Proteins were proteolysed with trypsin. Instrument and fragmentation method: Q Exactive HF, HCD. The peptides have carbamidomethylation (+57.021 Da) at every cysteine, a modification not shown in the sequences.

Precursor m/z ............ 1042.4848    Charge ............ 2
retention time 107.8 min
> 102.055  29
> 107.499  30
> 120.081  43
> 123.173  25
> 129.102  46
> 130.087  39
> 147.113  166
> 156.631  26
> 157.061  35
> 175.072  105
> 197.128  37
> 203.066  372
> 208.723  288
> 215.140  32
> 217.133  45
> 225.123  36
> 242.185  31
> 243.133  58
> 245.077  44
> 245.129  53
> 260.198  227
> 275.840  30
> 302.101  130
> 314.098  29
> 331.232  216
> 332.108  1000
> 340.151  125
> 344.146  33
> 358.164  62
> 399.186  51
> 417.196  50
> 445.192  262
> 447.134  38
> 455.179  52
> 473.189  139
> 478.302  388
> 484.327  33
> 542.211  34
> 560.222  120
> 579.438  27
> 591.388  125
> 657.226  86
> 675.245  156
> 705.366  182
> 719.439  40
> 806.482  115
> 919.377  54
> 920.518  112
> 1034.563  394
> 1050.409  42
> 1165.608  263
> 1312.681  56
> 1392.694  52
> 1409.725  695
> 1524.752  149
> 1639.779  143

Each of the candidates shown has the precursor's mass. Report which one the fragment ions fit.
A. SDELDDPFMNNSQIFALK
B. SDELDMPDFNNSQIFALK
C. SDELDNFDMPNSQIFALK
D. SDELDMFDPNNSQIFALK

Candidate A, SDELDDPFMNNSQIFALK.

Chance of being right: 99%
Identified fragments: y1 147.11 | y2 260.20 | y3 331.23 | y4 478.30 | y5 591.39 | y6 719.44 | y7 806.48 | y8 920.52 | y9 1034.56 | y10 1165.61 | y11 1312.68 | y12 1409.73 | y12 2+ 705.37 | y13 1524.75 | y14 1639.78 | b2 203.07 | b3 332.11 | b4 445.19 | b5 560.22 | b6 675.25 | b8 919.38 | b9 1050.41 | y1-H2O 129.10 | y1-NH3 130.09 | y2-H2O 242.19 | y12-NH3 1392.69 | b3-H2O 314.10 | b5-H2O 542.21 | b6-H2O 657.23 | a2 175.07 | a4 417.20 | EL-CO internal 215.14 | PF-CO internal 217.13 | EL-H2O internal 225.12 | EL internal 243.13 | DE internal 245.08 | PF internal 245.13 | LDD internal 344.15 | DELD internal 473.19 | immonium E 102.06 | immonium F 120.08